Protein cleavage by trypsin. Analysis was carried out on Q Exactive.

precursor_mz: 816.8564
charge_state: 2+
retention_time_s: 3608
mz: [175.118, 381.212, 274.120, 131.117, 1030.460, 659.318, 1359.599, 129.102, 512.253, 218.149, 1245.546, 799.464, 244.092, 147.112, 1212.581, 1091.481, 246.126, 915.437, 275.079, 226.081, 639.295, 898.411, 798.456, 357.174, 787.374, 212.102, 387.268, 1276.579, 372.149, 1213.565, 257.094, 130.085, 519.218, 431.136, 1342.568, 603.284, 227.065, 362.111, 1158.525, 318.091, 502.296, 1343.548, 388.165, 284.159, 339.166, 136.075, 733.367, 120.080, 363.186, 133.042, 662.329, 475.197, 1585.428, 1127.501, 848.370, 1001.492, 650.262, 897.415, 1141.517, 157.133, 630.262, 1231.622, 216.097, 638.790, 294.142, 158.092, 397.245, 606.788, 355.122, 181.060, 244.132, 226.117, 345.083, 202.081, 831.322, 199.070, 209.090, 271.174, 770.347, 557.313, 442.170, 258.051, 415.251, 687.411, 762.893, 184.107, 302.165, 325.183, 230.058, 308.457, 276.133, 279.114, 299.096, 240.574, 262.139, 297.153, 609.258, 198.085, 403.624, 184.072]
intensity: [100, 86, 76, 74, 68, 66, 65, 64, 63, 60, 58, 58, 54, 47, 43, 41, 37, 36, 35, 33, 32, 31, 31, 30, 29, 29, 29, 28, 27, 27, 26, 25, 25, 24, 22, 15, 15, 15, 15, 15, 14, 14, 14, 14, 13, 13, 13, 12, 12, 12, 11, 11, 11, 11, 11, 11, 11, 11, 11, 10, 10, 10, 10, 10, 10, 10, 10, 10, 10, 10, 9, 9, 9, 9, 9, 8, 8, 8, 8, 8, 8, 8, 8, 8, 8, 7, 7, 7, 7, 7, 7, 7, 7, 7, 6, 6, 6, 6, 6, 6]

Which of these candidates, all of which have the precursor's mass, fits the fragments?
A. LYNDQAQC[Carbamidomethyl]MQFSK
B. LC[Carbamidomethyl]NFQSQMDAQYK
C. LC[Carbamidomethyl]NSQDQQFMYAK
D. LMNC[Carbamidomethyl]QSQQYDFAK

Option C. Ion types: b and y; matched: 3 for A, 5 for B, 14 for C and 2 for D.

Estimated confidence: 0.90
Ion assignments: 147.112 -> y1; 218.149 -> y2; 381.212 -> y3; 512.253 -> y4; 659.318 -> y5; 787.374 -> y6; 915.437 -> y7; 1030.460 -> y8; 1158.525 -> y9; 1245.546 -> y10; 1359.599 -> y11; 274.120 -> b2; 388.165 -> b3; 475.197 -> b4; 129.102 -> y1-H2O; 130.085 -> y1-NH3; 770.347 -> y6-NH3; 898.411 -> y7-NH3; 1342.568 -> y11-NH3; 246.126 -> a2; 362.111 -> int. C[Carbamidomethyl]NS; 372.149 -> int. QDQ; 519.218 -> int. DQQF; 120.080 -> imm F; 133.042 -> imm C(cam); 136.075 -> imm Y